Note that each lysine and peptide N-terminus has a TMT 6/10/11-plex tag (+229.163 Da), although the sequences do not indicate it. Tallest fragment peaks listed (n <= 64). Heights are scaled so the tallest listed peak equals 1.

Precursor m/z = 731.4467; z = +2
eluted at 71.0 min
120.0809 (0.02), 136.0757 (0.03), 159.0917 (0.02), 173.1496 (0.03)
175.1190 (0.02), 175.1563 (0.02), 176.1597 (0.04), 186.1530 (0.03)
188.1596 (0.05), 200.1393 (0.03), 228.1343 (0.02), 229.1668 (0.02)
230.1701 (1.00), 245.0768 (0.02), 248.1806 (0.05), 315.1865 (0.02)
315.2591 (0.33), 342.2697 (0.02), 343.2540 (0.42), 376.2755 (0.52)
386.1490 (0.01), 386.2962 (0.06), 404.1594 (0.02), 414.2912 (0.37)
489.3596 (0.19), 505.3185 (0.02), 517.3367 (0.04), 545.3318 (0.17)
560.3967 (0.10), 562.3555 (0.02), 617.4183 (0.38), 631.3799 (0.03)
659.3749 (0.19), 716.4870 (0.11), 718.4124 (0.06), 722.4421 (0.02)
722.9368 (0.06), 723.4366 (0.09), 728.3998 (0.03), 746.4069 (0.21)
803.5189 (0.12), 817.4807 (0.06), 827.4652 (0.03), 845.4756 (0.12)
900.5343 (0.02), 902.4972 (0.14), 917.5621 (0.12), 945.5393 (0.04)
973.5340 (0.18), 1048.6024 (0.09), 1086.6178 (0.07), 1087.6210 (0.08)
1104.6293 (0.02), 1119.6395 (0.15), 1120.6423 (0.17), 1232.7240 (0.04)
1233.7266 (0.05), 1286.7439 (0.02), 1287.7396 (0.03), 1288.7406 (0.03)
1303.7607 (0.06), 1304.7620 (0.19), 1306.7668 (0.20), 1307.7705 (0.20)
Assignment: IAMNSVGAIK
Probability correct: 0.99
Mods: only the fixed ones
Formula: C59[13C]8H118N14[15N]2O17S
Calculated monoisotopic mass: 1460.8791 Da
Mass error: -0.1 ppm
Bond coverage: 9 of 9
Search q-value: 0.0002
Neutral mass: 1460.879 Da
Order not shown by the fragments: none
Fragment assignments:
120.0809 (0.02) ?, 136.0757 (0.03) ?, 159.0917 (0.02) ?, 173.1496 (0.03) ?
175.1190 (0.02) ?, 175.1563 (0.02) ?, 176.1597 (0.04) ?, 186.1530 (0.03) ?
188.1596 (0.05) ?, 200.1393 (0.03) ?, 228.1343 (0.02) int(VGA), 229.1668 (0.02) ?
230.1701 (1.00) cleaved tag, 245.0768 (0.02) ?, 248.1806 (0.05) ?, 315.1865 (0.02) ?
315.2591 (0.33) a1, 342.2697 (0.02) ?, 343.2540 (0.42) b1, 376.2755 (0.52) y1
386.1490 (0.01) ?, 386.2962 (0.06) a2, 404.1594 (0.02) int(AMNS), 414.2912 (0.37) b2
489.3596 (0.19) y2, 505.3185 (0.02) ?, 517.3367 (0.04) a3, 545.3318 (0.17) b3
560.3967 (0.10) y3, 562.3555 (0.02) ?, 617.4183 (0.38) y4, 631.3799 (0.03) a4
659.3749 (0.19) b4, 716.4870 (0.11) y5, 718.4124 (0.06) a5, 722.4421 (0.02) precursor-H2O²⁺
722.9368 (0.06) precursor-NH3²⁺, 723.4366 (0.09) precursor-NH3²⁺+i, 728.3998 (0.03) b5-H2O, 746.4069 (0.21) b5
803.5189 (0.12) y6, 817.4807 (0.06) a6, 827.4652 (0.03) b6-H2O, 845.4756 (0.12) b6
900.5343 (0.02) y7-NH3, 902.4972 (0.14) b7, 917.5621 (0.12) y7, 945.5393 (0.04) a8
973.5340 (0.18) b8, 1048.6024 (0.09) y8, 1086.6178 (0.07) b9, 1087.6210 (0.08) b9+i
1104.6293 (0.02) ?, 1119.6395 (0.15) y9, 1120.6423 (0.17) y9+i, 1232.7240 (0.04) ?
1233.7266 (0.05) ?, 1286.7439 (0.02) ?, 1287.7396 (0.03) ?, 1288.7406 (0.03) ?
1303.7607 (0.06) ?, 1304.7620 (0.19) ?, 1306.7668 (0.20) ?, 1307.7705 (0.20) ?

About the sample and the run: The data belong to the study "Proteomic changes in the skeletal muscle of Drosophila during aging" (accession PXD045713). Organism(s): Drosophila melanogaster. Recorded for this sample: run type: fraction series; strain: w1118; material: thorax (skeletal muscle), male; mixed conditions: age 1 week and 8 weeks; fraction: 9. The digestion used trypsin. Measured on Orbitrap Fusion (HCD).